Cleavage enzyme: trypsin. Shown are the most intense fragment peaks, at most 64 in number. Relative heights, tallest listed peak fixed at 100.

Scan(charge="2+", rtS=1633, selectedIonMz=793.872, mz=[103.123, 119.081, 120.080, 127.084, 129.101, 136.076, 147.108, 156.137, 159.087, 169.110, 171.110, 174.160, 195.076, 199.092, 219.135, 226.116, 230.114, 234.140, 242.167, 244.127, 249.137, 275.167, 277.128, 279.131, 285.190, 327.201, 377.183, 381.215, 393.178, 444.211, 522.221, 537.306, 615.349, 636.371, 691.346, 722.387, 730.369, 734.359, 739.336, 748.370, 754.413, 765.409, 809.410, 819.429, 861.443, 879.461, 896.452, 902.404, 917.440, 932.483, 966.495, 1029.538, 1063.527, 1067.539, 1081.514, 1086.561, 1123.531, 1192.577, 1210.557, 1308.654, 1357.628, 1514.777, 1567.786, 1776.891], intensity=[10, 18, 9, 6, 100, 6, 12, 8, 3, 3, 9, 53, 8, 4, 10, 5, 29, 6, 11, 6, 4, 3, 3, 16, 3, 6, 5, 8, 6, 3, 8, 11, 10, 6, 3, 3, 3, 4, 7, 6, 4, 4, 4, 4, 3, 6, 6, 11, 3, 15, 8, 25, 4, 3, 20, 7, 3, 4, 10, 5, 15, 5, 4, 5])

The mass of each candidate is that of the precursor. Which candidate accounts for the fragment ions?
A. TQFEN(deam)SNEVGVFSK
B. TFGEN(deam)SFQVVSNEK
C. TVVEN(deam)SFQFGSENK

Chosen: A (TQFEN(deam)SNEVGVFSK).

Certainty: 99%
Assignments: 381.215 y3 +FSK | 537.306 y5 +GV | 636.371 y6 +V | 765.409 y7 +E | 879.461 y8 +N | 966.495 y9 +S | 1081.514 y10 +N(deam) | 1210.557 y11 +E | 1357.628 y12 +F | 230.114 b2 +TQ | 377.183 b3 +F | 129.101 y1-H2O | 861.443 y8-H2O | 120.080 immonium F